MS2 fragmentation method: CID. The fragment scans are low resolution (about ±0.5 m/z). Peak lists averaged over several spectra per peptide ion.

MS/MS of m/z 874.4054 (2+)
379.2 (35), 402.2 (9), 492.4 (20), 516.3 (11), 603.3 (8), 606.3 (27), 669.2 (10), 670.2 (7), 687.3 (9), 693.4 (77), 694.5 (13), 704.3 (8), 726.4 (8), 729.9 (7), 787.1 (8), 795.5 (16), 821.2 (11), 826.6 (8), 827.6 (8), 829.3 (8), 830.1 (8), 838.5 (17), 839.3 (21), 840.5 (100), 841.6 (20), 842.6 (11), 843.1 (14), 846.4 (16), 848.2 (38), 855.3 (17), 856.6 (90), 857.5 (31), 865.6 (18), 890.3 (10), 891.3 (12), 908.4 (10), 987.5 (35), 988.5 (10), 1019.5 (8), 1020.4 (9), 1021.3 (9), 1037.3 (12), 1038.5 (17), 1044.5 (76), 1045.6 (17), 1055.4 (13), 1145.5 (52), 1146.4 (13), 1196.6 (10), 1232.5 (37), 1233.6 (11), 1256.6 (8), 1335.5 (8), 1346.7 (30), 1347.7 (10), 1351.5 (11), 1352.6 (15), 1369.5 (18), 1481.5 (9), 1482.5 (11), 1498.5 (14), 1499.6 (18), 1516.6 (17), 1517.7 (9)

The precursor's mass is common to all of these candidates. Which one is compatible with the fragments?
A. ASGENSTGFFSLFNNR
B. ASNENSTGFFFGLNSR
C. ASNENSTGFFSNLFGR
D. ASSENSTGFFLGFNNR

Candidate C.

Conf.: 99%
Fragment assignments:
- y3, 379.2
- b4, 402.2
- y4, 492.4
- b5, 516.3
- b6, 603.3
- y5, 606.3
- b7-NH3, 687.3
- y6, 693.4
- y6 isotope, 694.5
- b7, 704.3
- y14^2, 795.5
- y7, 840.5
- y7 isotope, 841.6
- prec-H2O^2, 865.6
- b9-H2O, 890.3
- b9-NH3, 891.3
- b9, 908.4
- y8, 987.5
- y8 isotope, 988.5
- b10-H2O, 1037.3
- b10-NH3, 1038.5
- y9, 1044.5
- y9 isotope, 1045.6
- b10, 1055.4
- y10, 1145.5
- y10 isotope, 1146.4
- y11, 1232.5
- y11 isotope, 1233.6
- b12, 1256.6
- y12, 1346.7
- y12 isotope, 1347.7
- b13-H2O, 1351.5
- b13-NH3, 1352.6
- b13, 1369.5
- b14-H2O, 1498.5
- b14-NH3, 1499.6
- b14, 1516.6
- b14 isotope, 1517.7